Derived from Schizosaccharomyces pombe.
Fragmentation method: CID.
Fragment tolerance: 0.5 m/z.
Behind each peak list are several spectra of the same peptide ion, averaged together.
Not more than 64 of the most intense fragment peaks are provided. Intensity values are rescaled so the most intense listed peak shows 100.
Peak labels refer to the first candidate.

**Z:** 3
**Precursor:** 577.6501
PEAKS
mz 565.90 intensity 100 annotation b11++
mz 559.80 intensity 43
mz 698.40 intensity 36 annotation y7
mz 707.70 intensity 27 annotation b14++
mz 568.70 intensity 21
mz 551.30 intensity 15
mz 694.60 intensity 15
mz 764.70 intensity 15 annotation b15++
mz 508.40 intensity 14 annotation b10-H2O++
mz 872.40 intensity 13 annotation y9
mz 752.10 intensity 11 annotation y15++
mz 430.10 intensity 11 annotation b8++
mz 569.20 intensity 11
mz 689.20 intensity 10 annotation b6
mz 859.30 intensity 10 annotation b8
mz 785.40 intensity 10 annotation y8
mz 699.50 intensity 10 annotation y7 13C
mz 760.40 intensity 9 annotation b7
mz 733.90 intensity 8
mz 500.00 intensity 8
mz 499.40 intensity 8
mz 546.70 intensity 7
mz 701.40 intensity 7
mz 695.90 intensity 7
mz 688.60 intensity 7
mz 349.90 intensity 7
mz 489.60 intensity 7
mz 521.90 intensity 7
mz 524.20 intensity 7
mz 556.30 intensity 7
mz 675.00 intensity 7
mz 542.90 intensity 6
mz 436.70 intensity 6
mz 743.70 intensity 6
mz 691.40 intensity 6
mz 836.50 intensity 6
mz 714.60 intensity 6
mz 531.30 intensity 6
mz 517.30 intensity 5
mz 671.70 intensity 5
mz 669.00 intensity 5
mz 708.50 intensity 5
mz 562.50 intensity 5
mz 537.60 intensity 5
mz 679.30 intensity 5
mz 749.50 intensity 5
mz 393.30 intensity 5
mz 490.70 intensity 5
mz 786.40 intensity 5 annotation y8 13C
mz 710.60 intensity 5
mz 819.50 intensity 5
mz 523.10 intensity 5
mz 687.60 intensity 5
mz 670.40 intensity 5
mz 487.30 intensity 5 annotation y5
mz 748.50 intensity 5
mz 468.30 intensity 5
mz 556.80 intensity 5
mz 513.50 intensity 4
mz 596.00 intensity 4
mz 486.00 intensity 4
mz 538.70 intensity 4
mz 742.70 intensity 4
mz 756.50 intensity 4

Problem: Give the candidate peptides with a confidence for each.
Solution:
1. DLTM(+15.99)IVAVSSPNLGIGK [99%]

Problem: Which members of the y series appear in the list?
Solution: y5, y7, y8, y9 and y15.

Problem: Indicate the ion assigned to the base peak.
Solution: Peak at m/z 565.90, assigned b11++: the first 11 residues (DLTMIVAVSSP), charge 2+.

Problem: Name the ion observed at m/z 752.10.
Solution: That peak, m/z 752.10, is y15++: the last 15 residues (TMIVAVSSPNLGIGK), charge 2+.

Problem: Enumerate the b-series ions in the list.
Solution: b6, b7, b8, b11, b14 and b15.